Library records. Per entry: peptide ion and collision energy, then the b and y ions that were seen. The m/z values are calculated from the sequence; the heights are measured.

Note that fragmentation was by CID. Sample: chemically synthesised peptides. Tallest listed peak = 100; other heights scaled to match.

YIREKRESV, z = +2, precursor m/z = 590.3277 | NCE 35
277.155 15 b2
423.751 31 b6++
433.256 62 b3
452.254 8 y7++
488.272 92 b7++
490.262 15 y4
508.796 23 y8++
531.788 92 b8++
562.298 100 b4
618.357 77 y5
690.393 31 b5
747.400 31 y6

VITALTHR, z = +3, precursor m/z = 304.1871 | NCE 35
175.119 3 y1
213.160 13 b2
263.658 1 y4++
349.701 100 y6++
406.243 14 y7++
413.226 2 y3
526.310 2 y4

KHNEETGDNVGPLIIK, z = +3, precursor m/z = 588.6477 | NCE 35
243.686 3 y4++
260.197 7 y2
266.161 2 b2
292.213 2 y5++
319.648 1 b5++
320.723 1 y6++
370.172 4 b6++
373.281 4 y3
380.204 2 b3
398.683 2 b7++
427.279 3 y8++
456.196 15 b8++
484.792 2 y9++
486.365 3 y4
509.247 4 b4
513.218 45 b9++
562.752 58 b10++
563.827 59 y11++
583.418 5 y5
628.348 2 y12++
638.289 5 b5
639.789 3 b12++
640.439 100 y6
692.870 3 y13++
696.331 7 b13++
739.508 19 y7
749.891 5 y14++
752.873 21 b14++
796.358 3 b7
809.415 17 b15++
818.420 16 y15++
853.551 6 y8
911.385 4 b8
968.578 2 y9
1025.428 5 b9

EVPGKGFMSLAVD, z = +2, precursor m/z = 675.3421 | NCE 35
233.113 1 y2
504.266 2 y5
559.289 13 b11++
561.287 100 y11++
608.823 19 b12++
635.307 2 y6
846.418 2 b8
1046.534 2 b10
1117.571 5 b11
1121.566 7 y11

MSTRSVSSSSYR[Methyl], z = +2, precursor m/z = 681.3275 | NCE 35
219.080 2 b2
320.127 4 b3
331.668 3 b6++
352.198 10 y2
375.184 1 b7++
400.201 2 y7++
418.700 1 b8++
439.230 9 y3
462.216 3 b9++
476.229 19 b4
521.767 14 y9++
526.262 15 y4
563.261 12 b5
572.291 18 y10++
587.264 3 b11++
613.294 36 y5
615.807 16 y11++
662.329 36 b6
700.326 63 y6
749.361 10 b7
799.394 43 y7
836.393 8 b8
886.427 100 y8
923.425 12 b9
1010.457 31 b10
1042.528 2 y9
1143.575 8 y10
1173.521 77 b11

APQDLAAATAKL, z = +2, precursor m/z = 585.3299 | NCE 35
169.097 3 b2
260.197 21 y2
297.156 9 b3
323.200 1 y7++
331.234 14 y3
412.183 29 b4
432.282 43 y4
437.256 3 y9++
501.285 40 y10++
503.319 46 y5
519.783 40 b11++
525.267 60 b5
549.811 100 y11++
574.356 89 y6
596.304 34 b6
645.393 80 y7
667.341 33 b7
738.378 43 b8
758.477 36 y8
839.426 16 b9
873.504 51 y9
910.463 49 b10
1001.563 40 y10
1038.558 6 b11

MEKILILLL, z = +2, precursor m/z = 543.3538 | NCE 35
245.186 18 y2
261.090 4 b2
358.270 15 y3
389.185 5 b3
421.264 19 b7++
471.354 12 y4
477.806 100 b8++
502.269 4 b4
584.438 2 y5
615.353 19 b5
697.522 3 y6
728.438 43 b6
825.617 10 y7
841.522 59 b7
954.660 18 y8

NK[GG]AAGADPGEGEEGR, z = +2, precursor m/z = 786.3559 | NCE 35
357.188 11 b2
361.183 2 y3
428.225 11 b3
499.262 9 b4
547.247 9 y5
556.284 3 b5
627.321 9 b6
676.290 1 y6
729.334 11 y14++
733.311 1 y7
742.348 56 b7
830.364 100 y8
945.391 14 y9
1016.428 4 y10
1025.465 5 b10
1073.449 23 y11
1144.487 18 y12
1211.529 1 b12
1215.524 19 y13
1340.571 2 b13

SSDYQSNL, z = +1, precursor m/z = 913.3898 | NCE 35
290.098 9 b3
453.162 23 b4
461.235 35 y4
581.220 100 b5
624.299 22 y5
668.252 67 b6
739.326 12 y6
782.295 94 b7
826.358 2 y7

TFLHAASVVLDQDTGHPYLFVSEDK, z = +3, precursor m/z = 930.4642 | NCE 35
478.214 10 y4
499.266 12 b4
500.753 4 y8++
570.303 18 b5
577.283 6 y5
617.809 2 y10++
641.341 14 b6
646.320 2 y11++
696.843 18 y12++
724.351 12 y6
728.373 6 b7
754.357 4 y13++
818.386 18 y14++
827.441 10 b8
837.435 10 y7
846.921 10 b16++
875.900 8 y15++
895.447 4 b17++
932.442 2 y16++
976.979 10 b18++
981.976 33 y17++
1000.499 6 y8
1031.510 22 y18++
1033.521 10 b19++
1039.594 8 b10
1075.026 53 y19++
1097.551 73 y9
1107.055 4 b20++
1110.545 98 y20++
1146.063 100 y21++
1154.620 10 b11
1156.589 14 b21++
1214.593 43 y22++
1234.610 4 y10
1264.626 10 b23++
1271.135 14 y23++
1282.679 2 b12
1291.632 6 y11
1322.140 10 b24++
1392.679 6 y12
1397.706 8 b13
1507.706 4 y13
1555.775 4 b15
1635.765 2 y14
1750.792 2 y15